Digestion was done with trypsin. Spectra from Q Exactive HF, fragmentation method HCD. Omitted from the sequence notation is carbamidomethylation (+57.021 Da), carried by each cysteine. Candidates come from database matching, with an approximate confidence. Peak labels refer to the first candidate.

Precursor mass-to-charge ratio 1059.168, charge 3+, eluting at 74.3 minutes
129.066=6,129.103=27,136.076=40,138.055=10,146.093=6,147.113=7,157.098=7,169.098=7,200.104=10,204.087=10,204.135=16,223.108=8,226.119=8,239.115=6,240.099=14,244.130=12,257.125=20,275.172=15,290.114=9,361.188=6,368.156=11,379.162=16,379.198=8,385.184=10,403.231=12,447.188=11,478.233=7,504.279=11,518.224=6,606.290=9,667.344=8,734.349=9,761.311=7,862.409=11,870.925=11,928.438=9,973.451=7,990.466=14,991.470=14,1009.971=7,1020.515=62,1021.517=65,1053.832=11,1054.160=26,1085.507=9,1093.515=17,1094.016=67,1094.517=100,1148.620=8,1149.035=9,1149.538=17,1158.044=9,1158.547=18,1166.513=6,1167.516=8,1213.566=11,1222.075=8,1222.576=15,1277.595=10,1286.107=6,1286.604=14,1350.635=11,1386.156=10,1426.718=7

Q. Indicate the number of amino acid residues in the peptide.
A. Length: 30 residues.

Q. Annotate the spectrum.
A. y1+ = 147.113, y2+ = 204.135, y3+ = 275.172, y5+ = 403.231, y6+ = 504.279, y7+ = 667.344, y11+ = 1020.515, y21++ = 1093.515, b2+ = 157.098, b3+ = 244.130, b5+ = 478.233, b6+ = 606.290, b7+ = 734.349, b8+ = 862.409, b9+ = 990.466, b11+ = 1158.547, y22-NH3++ = 1149.035, b3-H2O+ = 226.119, a2+ = 129.103, internal GAA = 200.104, internal GAQ = 257.125, internal GSYA = 379.162, internal QQQ = 385.184, internal PAYD = 447.188, internal PAYDA = 518.224, immonium Y = 136.076, b9+ isotope = 991.470, y11+ isotope = 1021.517, y22-NH3++ isotope = 1149.538

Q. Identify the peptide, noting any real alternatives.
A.
1) VGSYAQQQQPAYDAQDNYKPGAQYTGAAGK, 99%

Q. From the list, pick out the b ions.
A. b2, b3, b5, b6, b7, b8, b9 and b11.